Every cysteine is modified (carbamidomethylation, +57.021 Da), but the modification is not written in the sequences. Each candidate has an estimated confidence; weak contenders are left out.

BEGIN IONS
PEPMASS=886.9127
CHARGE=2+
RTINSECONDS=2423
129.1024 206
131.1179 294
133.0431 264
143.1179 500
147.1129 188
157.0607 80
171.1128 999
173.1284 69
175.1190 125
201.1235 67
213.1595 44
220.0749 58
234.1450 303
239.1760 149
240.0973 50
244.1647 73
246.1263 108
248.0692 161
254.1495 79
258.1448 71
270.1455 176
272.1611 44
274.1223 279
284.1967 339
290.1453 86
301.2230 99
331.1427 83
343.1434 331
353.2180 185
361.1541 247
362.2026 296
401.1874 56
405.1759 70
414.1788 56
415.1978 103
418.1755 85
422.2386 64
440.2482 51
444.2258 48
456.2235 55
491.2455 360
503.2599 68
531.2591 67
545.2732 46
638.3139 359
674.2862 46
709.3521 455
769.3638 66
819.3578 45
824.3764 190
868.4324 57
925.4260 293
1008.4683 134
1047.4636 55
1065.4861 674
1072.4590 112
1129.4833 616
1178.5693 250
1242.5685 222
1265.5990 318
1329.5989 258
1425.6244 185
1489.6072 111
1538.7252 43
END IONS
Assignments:
m/z 147.1129: y1
m/z 234.1450: y2
m/z 362.2026: y3
m/z 491.2455: y4
m/z 638.3139: y5
m/z 709.3521: y6
m/z 824.3764: y7
m/z 925.4260: y8
m/z 1072.4590: y9
m/z 1129.4833: y10
m/z 1242.5685: y11
m/z 1329.5989: y12
m/z 171.1128: b2
m/z 284.1967: b3
m/z 444.2258: b4
m/z 531.2591: b5
m/z 129.1024: y1-H2O
m/z 1008.4683: y9-CH4SO
m/z 1065.4861: y10-CH4SO
m/z 1178.5693: y11-CH4SO
m/z 1265.5990: y12-CH4SO
m/z 1425.6244: y13-CH4SO
m/z 143.1179: a2
m/z 173.1284: SL-CO internal
m/z 201.1235: SL internal
m/z 213.1595: VL internal
m/z 220.0749: CS-CO internal
m/z 246.1263: LC-CO internal
m/z 248.0692: CS internal
m/z 258.1448: SLG internal
m/z 274.1223: LC internal
m/z 343.1434: LCS-H2O internal
m/z 361.1541: LCS internal
m/z 405.1759: FEQ internal
m/z 418.1755: CSLG internal
m/z 133.0431: imm(C(cam))
Peptide candidates:
#1 AVLCSLGM(ox)TDAFEQSK 99%
Calculated mass: 1771.8121 Da | Source protein: Serpin B6 (SERPINB6, A0A8C0T7M8) | Order taken from the database: A1-V2

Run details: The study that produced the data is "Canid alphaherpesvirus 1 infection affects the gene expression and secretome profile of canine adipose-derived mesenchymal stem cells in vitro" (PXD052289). The sample derives from Canis lupus familiaris. Recorded for this sample: material: secretome (conditioned medium) of adipose-derived mesenchymal stem cells; medium: DMEM low glucose. Peptides were produced with trypsin as the protease. Acquired on Q Exactive Plus.